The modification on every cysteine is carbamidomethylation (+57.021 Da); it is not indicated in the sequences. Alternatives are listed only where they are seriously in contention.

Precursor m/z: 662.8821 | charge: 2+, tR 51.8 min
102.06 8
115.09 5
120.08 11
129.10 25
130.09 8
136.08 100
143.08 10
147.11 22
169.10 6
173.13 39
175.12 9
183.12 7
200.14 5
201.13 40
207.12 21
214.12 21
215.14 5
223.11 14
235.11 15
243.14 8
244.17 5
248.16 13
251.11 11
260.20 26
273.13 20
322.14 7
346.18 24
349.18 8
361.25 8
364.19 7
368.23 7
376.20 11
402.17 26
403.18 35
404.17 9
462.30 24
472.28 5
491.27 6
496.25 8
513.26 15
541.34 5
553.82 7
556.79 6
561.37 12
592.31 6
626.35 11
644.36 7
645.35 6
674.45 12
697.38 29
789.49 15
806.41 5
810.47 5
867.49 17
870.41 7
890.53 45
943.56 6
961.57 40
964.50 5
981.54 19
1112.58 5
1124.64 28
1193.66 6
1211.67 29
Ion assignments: y1-H2O (129.10) | y1-NH3 (130.09) | imm(Y) (136.08) | y1 (147.11) | a2 (173.13) | b2-H2O (183.12) | b2 (201.13) | int. YA-CO (207.12) | int. TL (215.14) | int. SY-CO (223.11) | int. YA (235.11) | y2 (248.16) | int. SY (251.11) | int. SYA (322.14) | b3-H2O (346.18) | y3 (361.25) | b3 (364.19) | y4 (462.30) | y9-H2O++ (472.28) | y10-H2O++ (553.82) | y5 (561.37) | y6 (674.45) | y7 (789.49) | y8 (890.53) | y9-H2O (943.56) | y9 (961.57) | y10 (1124.64) | y11-H2O (1193.66) | y11 (1211.67)
Assignment: ISYATDLVTLTK - confident
Formula: C60H101N13O20; Bond coverage: 11 of 11; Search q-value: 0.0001; Protein: Aminotransferase (RAK27_17660, A0AAW9K716); Protein positions: 371-382; Taxon: Carnobacterium maltaromaticum; Neutral mass: 1323.750 Da

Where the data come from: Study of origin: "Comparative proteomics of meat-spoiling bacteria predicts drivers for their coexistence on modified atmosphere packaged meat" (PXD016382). Cleavage enzyme: trypsin. Fragment spectra were generated by HCD and measured on Q Exactive HF-X.